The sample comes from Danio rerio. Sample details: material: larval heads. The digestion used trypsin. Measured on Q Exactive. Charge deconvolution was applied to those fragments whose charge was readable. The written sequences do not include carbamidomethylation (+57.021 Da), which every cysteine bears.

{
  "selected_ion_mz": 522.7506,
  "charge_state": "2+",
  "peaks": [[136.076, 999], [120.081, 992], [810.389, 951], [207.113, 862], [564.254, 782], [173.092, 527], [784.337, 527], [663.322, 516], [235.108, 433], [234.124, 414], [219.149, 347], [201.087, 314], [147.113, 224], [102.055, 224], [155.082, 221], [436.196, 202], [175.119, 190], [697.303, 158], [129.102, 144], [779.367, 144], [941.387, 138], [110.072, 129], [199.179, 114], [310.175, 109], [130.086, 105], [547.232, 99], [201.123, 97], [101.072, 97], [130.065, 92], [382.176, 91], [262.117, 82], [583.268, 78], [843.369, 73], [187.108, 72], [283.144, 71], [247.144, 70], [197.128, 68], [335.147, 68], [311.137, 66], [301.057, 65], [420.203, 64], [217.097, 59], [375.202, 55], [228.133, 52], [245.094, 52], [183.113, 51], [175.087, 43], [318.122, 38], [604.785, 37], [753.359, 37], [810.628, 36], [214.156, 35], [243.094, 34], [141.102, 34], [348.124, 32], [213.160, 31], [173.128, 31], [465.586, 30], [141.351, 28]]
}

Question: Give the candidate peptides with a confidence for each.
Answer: {"AYFVQTCR": "99%"}

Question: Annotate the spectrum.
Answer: {"Imm-Q": 101.072, "Imm-F": 120.081, "Imm-Y": 136.076, "y1": 175.119, "a2": 207.113, "b2-H2O": 217.097, "internal-FV-CO": 219.149, "internal-VQ": 228.133, "b2": 235.108, "internal-FV": 247.144, "internal-YF-CO": 283.144, "internal-YF": 311.137, "y2-NH3": 318.122, "y2": 335.147, "internal-FVQ": 375.202, "b3": 382.176, "y3": 436.196, "y4-NH3": 547.232, "y4": 564.254, "y5": 663.322, "y6": 810.389}

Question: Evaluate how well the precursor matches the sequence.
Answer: Using the theoretical m/z of 522.7502, one obtains an error of +0.8 ppm.

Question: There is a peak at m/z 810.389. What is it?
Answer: m/z 810.389 is due to y6, that is, the last 6 residues (FVQTCR), charge 1+.

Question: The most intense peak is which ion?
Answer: The ion at m/z 136.076 is Imm-Y, corresponding to the immonium ion of tyrosine.

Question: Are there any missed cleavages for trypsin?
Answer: No site was missed.